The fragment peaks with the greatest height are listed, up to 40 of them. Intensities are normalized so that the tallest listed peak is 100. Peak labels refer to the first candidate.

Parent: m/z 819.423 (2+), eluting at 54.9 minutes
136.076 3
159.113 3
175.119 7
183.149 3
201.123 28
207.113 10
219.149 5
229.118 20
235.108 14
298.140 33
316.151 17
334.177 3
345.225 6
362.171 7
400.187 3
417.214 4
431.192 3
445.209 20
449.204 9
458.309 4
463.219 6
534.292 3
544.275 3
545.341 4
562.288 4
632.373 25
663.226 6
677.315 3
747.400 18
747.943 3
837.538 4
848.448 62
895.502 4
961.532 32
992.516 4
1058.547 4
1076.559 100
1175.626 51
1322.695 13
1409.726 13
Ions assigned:
ion	m/z
y1 +R	175.119
y3 +GL	345.225
y4 +I	458.309
y5 +S	545.341
y6 +S	632.373
y7 +D	747.400
y8 +T	848.448
y9 +I	961.532
y10 +D	1076.559
y11 +V	1175.626
y12 +F	1322.695
y13 +S	1409.726
b2 +DL	229.118
b3 +S	316.151
b4 +F	463.219
b5 +V	562.288
b6 +D	677.315
y10-H2O	1058.547
b3-H2O	298.140
b4-H2O	445.209
b5-H2O	544.275
a2	201.123
a5	534.292
internal SF-CO	207.113
internal SF	235.108
internal SFV	334.177
internal FVD	362.171
internal SFVD	449.204
Peptide matches:
1. DLSFVDITDSSIGLR | very strong, 99%
Modified residues: none; Elemental formula: C71H116N18O26; Matched intensity: 92%; Backbone bonds with an ion: 12 of 14; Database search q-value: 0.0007; From protein: Fibronectin (FN1, P02751); Residues: 1272-1286; Precursor neutral mass: 1636.831 Da; Order taken from the database: D1-L2, G13-L14

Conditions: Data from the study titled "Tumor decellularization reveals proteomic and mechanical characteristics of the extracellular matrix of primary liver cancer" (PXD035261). Organism of origin: Homo sapiens. enzyme=trypsin. Spectra from Orbitrap Fusion Lumos, fragmentation method HCD.